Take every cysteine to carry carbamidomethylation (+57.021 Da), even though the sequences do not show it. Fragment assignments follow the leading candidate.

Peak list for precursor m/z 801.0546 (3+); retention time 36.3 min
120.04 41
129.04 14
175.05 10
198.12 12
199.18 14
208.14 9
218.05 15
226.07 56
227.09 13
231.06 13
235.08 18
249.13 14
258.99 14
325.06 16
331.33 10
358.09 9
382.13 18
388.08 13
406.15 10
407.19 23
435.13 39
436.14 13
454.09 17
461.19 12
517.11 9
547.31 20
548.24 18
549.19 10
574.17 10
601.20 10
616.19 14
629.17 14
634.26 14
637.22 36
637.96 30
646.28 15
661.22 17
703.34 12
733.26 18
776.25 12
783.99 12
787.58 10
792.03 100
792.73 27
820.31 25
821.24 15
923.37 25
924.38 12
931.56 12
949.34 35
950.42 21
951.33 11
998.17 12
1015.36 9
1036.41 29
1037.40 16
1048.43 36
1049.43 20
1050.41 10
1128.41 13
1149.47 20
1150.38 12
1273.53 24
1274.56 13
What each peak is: y2 +AK (218.05), y5 +TDL (547.31), y6 +V (646.28), y7 +S (733.26), y8 +S (820.31), y9 +E (949.34), y10 +V (1048.43), y12 +PQ (1273.53), y12++ (637.22), b3 +EFE (406.15), b5 +EV (634.26), b8 +SM[+15.9949]F (1015.36), b9 +L (1128.41), y1-H2O (129.04), b2-H2O (258.99), b3-H2O (388.08), b4-H2O (517.11), b5-H2O (616.19), immonium F (120.04), y8 13C (821.24), y9 13C (950.42), y10 13C (1049.43), y12 13C (1274.56)
Putative peptide: EFEEVSM[+15.9949]FLPQVESSVTDLAK
ID confidence: almost certain
Error: +0.5 ppm
Share of listed intensity explained: 37%
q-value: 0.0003
Observed mass: 2400.142 Da
Residues the ladder does not order: E1-E3, E4-V5, S6-F8, P10-Q11, T17-L19, A20-K21

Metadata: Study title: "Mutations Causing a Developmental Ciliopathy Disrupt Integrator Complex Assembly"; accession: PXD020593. The study's record names Drosophila melanogaster and Homo sapiens. The sample: strain: S2. Enzyme: trypsin. The instrument was Orbitrap Fusion. Fragment masses are of low resolution, good to about 0.5 m/z.